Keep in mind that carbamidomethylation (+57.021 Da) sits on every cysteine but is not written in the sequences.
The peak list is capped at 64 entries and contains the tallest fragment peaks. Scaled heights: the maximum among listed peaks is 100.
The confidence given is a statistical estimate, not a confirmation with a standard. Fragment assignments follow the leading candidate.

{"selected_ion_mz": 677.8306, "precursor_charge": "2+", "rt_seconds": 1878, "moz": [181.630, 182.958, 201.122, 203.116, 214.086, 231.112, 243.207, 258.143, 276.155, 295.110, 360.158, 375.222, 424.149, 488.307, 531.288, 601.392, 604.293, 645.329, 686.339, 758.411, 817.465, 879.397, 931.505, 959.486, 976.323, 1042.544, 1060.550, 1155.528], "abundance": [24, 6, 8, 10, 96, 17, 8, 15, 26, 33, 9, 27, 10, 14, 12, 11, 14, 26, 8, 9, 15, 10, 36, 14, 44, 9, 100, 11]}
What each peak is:
1060.550: y9
931.505: y8
295.110: b2
375.222: y3
276.155: y2
231.112: b2-CH4SO
258.143: y2-H2O
817.465: y7
604.293: y10 2+
488.307: y4
601.392: y5
424.149: b3
1042.544: y9-H2O
Best candidate: FM[Oxidation]ENSELLVEK
Match probability: 0.99
Mods: oxidation on M2 | Elemental formula: C59H95N13O21S | Theoretical neutral mass: 1353.6486 Da | Cleavages seen: 8 of 10 | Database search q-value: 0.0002 | Protein: Uncharacterized oxidoreductase YKL107W (YKL107W, P34251) | Position in protein: 286-296 | Protein's organism: Saccharomyces cerevisiae | Stretches of unproven order: S5-E6, E10-K11

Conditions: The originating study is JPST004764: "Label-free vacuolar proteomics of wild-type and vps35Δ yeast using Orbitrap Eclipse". Source organism: Saccharomyces cerevisiae. The study asks which proteins, especially retromer cargoes, accumulate in the vacuole when the retromer subunit Vps35 is missing. Vacuoles were isolated from wild-type and vps35 deletion budding yeast grown to stationary phase and compared by label-free proteomics. The sample: strain: BY4741; material: isolated vacuoles; genotype: wild type; time: stationary phase. Proteins were cut into peptides with trypsin. Peptides were fragmented with HCD and the spectra were recorded on Orbitrap Eclipse.